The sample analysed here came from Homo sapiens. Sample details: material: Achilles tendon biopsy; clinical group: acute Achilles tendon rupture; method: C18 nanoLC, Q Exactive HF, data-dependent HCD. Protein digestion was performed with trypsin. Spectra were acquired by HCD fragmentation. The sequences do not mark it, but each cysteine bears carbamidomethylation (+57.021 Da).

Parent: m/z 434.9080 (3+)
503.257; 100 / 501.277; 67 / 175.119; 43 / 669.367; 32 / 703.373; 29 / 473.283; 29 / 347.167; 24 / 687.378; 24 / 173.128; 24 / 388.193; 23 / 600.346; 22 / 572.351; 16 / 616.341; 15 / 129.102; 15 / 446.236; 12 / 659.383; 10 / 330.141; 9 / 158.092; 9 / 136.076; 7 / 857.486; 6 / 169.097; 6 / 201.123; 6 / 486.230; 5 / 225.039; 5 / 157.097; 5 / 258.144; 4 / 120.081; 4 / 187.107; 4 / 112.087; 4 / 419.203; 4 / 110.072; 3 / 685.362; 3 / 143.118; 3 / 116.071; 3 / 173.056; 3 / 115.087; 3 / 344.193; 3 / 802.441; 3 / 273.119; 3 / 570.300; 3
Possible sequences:
#1 RSSGIVSLGVGDR [0.99]
Modified residues: none; Elemental formula: C53H95N19O19; Mass error: -2.3 ppm; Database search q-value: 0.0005; Protein match: Collagen alpha-3(VI) chain (COL6A3, P12111); Protein positions: 1564-1576; Protein's organism: Homo sapiens; Precursor neutral mass: 1301.702 Da; Peptide ends: one end was not made by the enzyme; Residues the ladder does not order: R1-G4, G11-D12
Fragment annotation:
m/z 112.09: R-NH3 immonium
m/z 129.10: internal-GV-CO
m/z 157.10: internal-GV
m/z 158.09: y1-NH3
m/z 169.10: internal-VS-H2O
m/z 173.06: internal-GD
m/z 173.13: internal-SL-CO
m/z 175.12: y1
m/z 187.11: internal-VS
m/z 201.12: internal-SL
m/z 258.14: internal-SGI
m/z 273.12: y2-NH3
m/z 330.14: y3-NH3
m/z 344.19: b7 2+
m/z 347.17: y3
m/z 388.19: b4
m/z 446.24: y4
m/z 473.28: a5
m/z 486.23: y5-NH3
m/z 501.28: b5
m/z 503.26: y5
m/z 572.35: a6
m/z 600.35: b6
m/z 616.34: y6
m/z 659.38: a7
m/z 669.37: b7-H2O
m/z 685.36: y7-H2O
m/z 687.38: b7
m/z 703.37: y7
m/z 802.44: y8
m/z 857.49: b9